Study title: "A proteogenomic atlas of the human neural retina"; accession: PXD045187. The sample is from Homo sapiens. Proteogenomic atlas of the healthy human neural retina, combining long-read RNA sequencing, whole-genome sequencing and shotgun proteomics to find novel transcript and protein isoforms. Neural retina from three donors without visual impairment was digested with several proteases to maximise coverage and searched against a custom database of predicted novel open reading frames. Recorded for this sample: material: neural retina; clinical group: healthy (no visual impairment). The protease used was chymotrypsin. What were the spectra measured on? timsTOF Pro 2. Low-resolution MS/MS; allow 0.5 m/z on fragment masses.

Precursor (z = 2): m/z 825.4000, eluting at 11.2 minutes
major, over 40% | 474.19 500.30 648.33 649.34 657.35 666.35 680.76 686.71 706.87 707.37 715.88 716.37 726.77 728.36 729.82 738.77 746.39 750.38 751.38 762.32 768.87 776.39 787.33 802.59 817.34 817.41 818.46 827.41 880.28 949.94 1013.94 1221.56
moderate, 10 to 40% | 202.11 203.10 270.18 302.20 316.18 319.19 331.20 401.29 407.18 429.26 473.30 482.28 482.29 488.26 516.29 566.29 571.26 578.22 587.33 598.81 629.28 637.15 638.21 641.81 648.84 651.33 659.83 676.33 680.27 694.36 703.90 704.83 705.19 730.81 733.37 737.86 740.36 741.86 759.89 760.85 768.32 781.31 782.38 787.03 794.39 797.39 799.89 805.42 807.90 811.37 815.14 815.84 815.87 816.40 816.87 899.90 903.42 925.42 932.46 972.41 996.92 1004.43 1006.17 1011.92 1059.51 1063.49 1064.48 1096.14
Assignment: LSEVASGDNKQTTVSN (confident, 99%)
Modifications: none | Elemental formula: C66H112N20O29 | Precursor error: -3.0 ppm | Matched intensity: 14% | Cleavages seen: 6 of 15 | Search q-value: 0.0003 | From protein: 14-3-3 protein beta/alpha (YWHAB, P31946) | Residues: 131-146 | Organism: Homo sapiens | Measured neutral mass: 1648.785 Da | Cleavage: one end was not made by the enzyme | Order not fixed by the main ion series: S2-V4, G7-K10, Q11-T13, V14-N16
Explained peaks: 202.11 -> y2-H2O | 302.20 -> a3 | 319.19 -> y3 | 401.29 -> a4 | 429.26 -> b4 | 482.29 -> b5-H2O | 500.30 -> b5 | 587.33 -> b6 | 649.34 -> y6 | 768.87 -> y15++ | 816.40 -> parent-H2O++ | 1063.49 -> y10 | 1221.56 -> y12